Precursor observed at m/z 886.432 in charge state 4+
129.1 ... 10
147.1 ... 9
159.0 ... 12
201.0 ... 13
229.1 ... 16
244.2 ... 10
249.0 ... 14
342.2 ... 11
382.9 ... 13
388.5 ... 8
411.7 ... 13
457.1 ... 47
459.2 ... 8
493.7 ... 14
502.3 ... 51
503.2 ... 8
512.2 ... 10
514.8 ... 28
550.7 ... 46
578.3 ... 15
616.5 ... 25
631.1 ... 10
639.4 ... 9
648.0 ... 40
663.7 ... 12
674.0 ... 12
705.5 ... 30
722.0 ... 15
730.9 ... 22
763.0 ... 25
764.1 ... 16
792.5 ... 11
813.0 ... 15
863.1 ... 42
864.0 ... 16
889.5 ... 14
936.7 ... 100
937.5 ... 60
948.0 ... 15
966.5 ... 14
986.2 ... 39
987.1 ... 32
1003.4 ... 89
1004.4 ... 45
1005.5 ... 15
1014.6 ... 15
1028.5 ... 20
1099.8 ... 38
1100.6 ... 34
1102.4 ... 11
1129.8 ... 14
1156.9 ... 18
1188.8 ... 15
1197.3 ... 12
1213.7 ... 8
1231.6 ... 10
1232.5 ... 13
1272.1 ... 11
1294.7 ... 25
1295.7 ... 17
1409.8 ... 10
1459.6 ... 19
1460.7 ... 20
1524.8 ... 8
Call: (-17.03)-QAGPSAHQENPMLDLVFTVDDPVAWHAMNLKK, 99%
Formula: C158H240N42O47S2 | Cleavages seen: 14 of 31 | Protein: Phosphatidate cytidylyltransferase, mitochondrial (Tamm41, Q3TUH1) | Residues: 37-68 | Precursor neutral mass: 3541.699 Da | Residues whose order the peaks leave open: Q1-E9, T18-V19, P22-M28, N29-K31
Assigned peaks: [(129.1, "y1-H2O"), (147.1, "y1"), (159.0, "immonium W"), (502.3, "y4"), (503.2, "y4 iso1"), (550.7, "b11++"), (616.5, "b12++"), (648.0, "y11++"), (705.5, "y12++"), (763.0, "y13++"), (863.1, "y15++"), (889.5, "b9"), (936.7, "y16++"), (986.2, "y17++"), (1003.4, "b10"), (1004.4, "b10 iso1"), (1014.6, "b28+++"), (1099.8, "y19++"), (1156.9, "y20++"), (1231.6, "b12"), (1294.7, "y11"), (1295.7, "y11 iso1"), (1409.8, "y12"), (1459.6, "b14"), (1460.7, "b14 iso1"), (1524.8, "y13")]

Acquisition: The sample was taken from Mus musculus. Sample details: strain: Swiss; material: brain synaptic membrane fraction; time: postnatal day 15. Digestion: trypsin. For these measurements the instrument was Orbitrap Fusion and fragmentation was done by HCD. Low-resolution MS/MS; allow 0.5 m/z on fragment masses.